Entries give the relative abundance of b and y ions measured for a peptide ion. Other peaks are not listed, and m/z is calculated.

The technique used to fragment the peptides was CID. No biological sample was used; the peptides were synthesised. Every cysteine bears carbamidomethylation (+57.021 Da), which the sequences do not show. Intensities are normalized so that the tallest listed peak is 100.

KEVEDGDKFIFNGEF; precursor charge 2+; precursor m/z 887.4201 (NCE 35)
295.129	1	y2
352.150	3	y3
357.213	5	b3
466.193	6	y4
486.256	9	b4
501.258	1	y8++
524.751	2	b9++
558.772	2	y9++
581.293	1	b10++
601.283	56	b5
613.262	18	y5
644.796	3	y11++
654.827	6	b11++
658.304	6	b6
709.317	4	y12++
711.849	22	b12++
726.346	14	y6
740.359	14	b13++
773.331	51	b7
804.881	70	b14++
823.373	6	y14++
873.414	10	y7
901.426	23	b8
1001.509	33	y8
1048.495	19	b9
1116.536	5	y9
1161.579	100	b10
1173.557	56	y10
1288.584	20	y11
1308.647	36	b11
1417.627	12	y12
1422.690	4	b12
1479.711	2	b13
1516.695	12	y13
1645.738	9	y14

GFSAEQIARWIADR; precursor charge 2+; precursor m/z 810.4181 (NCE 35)
290.146	2	y2
292.129	1	b3
361.183	4	y3
474.267	7	y4
492.209	2	b5
500.788	2	y8++
564.817	42	y9++
620.267	2	b6
629.339	3	y10++
660.346	21	y5
664.857	4	y11++
665.849	3	b12++
708.373	7	y12++
733.352	3	b7
781.907	5	y13++
960.490	15	b9
1146.569	7	b10
1259.653	14	b11
1330.690	7	b12
1445.717	100	b13

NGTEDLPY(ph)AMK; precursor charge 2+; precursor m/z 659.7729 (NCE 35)
273.119	6	b3
278.153	2	y2
345.140	3	y5++
349.190	4	y3
401.682	7	y6++
402.162	5	b4
459.196	3	y7++
517.189	14	b5
523.717	3	y8++
574.241	20	y9++
592.220	6	y4
602.751	28	y10++
630.273	20	b6
689.273	100	y5
727.326	3	b7
802.357	47	y6
917.384	38	y7
970.355	5	b8
1041.392	4	b9
1046.426	26	y8
1147.474	4	y9
1172.433	11	b10
1204.496	1	y10